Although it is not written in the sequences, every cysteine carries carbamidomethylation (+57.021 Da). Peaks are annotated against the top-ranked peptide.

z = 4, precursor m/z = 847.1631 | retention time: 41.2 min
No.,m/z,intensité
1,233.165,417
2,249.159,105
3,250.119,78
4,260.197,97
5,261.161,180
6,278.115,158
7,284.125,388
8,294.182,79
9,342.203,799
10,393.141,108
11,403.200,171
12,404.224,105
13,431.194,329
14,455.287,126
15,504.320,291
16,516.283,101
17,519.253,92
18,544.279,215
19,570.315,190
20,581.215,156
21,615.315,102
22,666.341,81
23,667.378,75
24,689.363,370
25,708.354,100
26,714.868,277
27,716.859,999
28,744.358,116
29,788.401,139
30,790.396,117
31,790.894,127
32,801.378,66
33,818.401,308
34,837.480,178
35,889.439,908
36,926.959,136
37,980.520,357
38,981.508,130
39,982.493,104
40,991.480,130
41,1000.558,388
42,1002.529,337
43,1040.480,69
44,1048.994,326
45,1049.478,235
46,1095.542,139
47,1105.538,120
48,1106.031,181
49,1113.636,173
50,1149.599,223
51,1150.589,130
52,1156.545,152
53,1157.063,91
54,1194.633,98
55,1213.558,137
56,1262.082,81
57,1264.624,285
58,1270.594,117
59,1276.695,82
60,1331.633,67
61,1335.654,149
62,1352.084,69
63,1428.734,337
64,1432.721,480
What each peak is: 260.197 [y2]; 980.520 [y8]; 1095.542 [y9]; 1194.633 [y10]; 666.341 [y11++]; 1428.734 [y12]; 714.868 [y12++]; 788.401 [y13++]; 926.959 [y15++]; 991.480 [y16++]; 1048.994 [y17++]; 1105.538 [y18++]; 1213.558 [y20++]; 1270.594 [y21++]; 342.203 [b3]; 455.287 [b4]; 570.315 [b5]; 1040.480 [y17-NH3++]; 1262.082 [y21-NH3++]; 393.141 [internal-YND]; 1106.031 [y18++ isotope]
Rank 1: DIILDIYNDTLDENYFPHVDPTHQQEIK, probability 99%
Modifications: none; Chemical formula: C152H225N37O51; Monoisotopic mass: 3384.6150 Da; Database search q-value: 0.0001; Neutral mass: 3384.623 Da
Further peaks fit a co-eluting peptide: IFPADFIAEGLDQTR [z=2] - 261.161 [b2]; 404.224 [y3]; 519.253 [y4]; 544.279 [b5]; 689.363 [y6]; 818.401 [y7]; 889.439 [y8]; 1002.529 [y9]; 1149.599 [y10]; 1264.624 [y11]; 1335.654 [y12]; 1432.721 [y13]

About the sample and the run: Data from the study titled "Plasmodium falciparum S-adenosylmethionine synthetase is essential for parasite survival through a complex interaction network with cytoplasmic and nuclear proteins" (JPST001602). Experimental condition: organism: Plasmodium falciparum; strain: NF54; extract: streptavidin pull-down of biotinylated proteins; method: nanoLC-MS/MS Orbitrap Exploris 480 DDA positive mode. The proteins were cleaved with trypsin. Dissociation method: HCD.